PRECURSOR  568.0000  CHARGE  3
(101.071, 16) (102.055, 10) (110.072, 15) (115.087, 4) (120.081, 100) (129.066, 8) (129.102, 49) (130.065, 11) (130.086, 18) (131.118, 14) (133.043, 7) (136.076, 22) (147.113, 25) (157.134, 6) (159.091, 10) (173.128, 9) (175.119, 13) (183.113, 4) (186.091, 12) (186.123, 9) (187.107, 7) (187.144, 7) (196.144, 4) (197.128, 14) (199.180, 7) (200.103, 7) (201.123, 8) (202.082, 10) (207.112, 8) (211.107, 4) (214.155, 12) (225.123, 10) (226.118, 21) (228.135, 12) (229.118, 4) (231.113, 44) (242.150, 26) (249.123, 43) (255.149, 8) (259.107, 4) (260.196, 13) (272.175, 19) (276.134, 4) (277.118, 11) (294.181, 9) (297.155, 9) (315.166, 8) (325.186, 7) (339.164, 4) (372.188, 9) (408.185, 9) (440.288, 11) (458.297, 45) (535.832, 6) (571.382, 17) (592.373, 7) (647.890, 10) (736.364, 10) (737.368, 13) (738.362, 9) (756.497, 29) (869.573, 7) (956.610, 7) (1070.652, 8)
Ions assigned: 147.113 -> y1 +K, 260.196 -> y2 +L, 458.297 -> y4 +PT, 571.382 -> y5 +L, 756.497 -> y7 +GK, 869.573 -> y8 +L, 956.610 -> y9 +S, 1070.652 -> y10 +N, 535.832 -> y10(2+), 592.373 -> y11(2+) +I, 277.118 -> b2 +EF, 129.102 -> y1-H2O, 130.086 -> y1-NH3, 440.288 -> y4-H2O, 647.890 -> y12-H2O(2+), 259.107 -> b2-H2O, 372.188 -> b3-H2O, 102.055 -> a1, 249.123 -> a2, 173.128 -> SL-CO internal, 183.113 -> SL-H2O internal, 186.123 -> GK internal, 201.123 -> SL internal, 202.082 -> NS internal, 228.135 -> IN internal, 297.155 -> INS-H2O internal, 315.166 -> INS internal, 120.081 -> imm F
Best match: EFLQ[Deamidated]INSLGKLPTLK (fair); alternatively EFLQINSLGKLPTLK as its M+1 isotope (speculative)
Observed mass: 1700.978 Da

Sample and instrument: The sample was prepared from Homo sapiens. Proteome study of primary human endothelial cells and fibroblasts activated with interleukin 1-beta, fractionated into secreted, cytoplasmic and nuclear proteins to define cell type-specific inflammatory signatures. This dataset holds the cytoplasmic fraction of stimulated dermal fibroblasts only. Recorded for this sample: material: primary fibroblasts; treatment: interleukin 1-beta; extract: cytoplasmic fraction; method: Q Exactive, data-dependent, label-free. Proteins were digested with trypsin. Fragmentation was carried out by HCD.